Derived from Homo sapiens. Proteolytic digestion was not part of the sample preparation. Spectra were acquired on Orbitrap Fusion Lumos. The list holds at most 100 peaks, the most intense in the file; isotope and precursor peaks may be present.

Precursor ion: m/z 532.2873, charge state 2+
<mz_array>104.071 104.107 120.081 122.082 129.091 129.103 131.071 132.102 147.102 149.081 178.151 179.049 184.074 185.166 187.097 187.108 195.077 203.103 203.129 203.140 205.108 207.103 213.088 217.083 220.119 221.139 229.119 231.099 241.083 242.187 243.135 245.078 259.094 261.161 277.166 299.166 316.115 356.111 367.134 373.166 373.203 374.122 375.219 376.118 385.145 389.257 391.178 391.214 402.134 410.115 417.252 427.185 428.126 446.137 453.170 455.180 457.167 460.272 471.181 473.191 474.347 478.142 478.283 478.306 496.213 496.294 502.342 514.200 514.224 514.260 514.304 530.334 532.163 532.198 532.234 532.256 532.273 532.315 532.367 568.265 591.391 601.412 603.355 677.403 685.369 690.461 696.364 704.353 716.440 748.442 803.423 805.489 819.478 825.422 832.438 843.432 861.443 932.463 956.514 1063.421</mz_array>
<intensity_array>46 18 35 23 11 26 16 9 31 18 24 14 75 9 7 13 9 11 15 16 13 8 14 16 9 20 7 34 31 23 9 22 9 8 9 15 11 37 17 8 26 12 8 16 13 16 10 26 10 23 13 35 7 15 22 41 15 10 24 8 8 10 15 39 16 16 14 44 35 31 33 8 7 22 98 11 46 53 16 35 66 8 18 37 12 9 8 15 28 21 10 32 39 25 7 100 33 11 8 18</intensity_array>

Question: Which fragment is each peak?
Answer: 203.140 y2 +LA, 478.306 y4 +KF, 591.391 y5 +L, 690.461 y6 +V, 805.489 y7 +D, 259.094 b2 +EE, 374.122 b3 +D, 473.191 b4 +V, 861.443 b7 +LKF, 241.083 b2-H2O, 356.111 b3-H2O, 455.180 b4-H2O, 568.265 b5-H2O, 696.364 b6-H2O, 843.432 b7-H2O, 956.514 b8-H2O, 231.099 a2, 389.257 int LKF, 502.342 int LKFL, 120.081 imm(F)

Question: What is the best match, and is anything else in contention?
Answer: EEDVLKFLA (almost certain)

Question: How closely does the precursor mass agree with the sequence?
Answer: The m/z should be 532.2871 in theory, so the error is +0.3 ppm.

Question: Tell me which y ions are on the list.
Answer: y2, y4, y5, y6 and y7.

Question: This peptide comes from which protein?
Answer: Small ribosomal subunit protein uS2B (RPSA2, A0A8I5KQE6), residues 12 to 20; it is shared, with other genes numbering 1.

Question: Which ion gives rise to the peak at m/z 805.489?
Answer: The m/z 805.489 peak is y7, meaning the last 7 residues (DVLKFLA), charge 1+.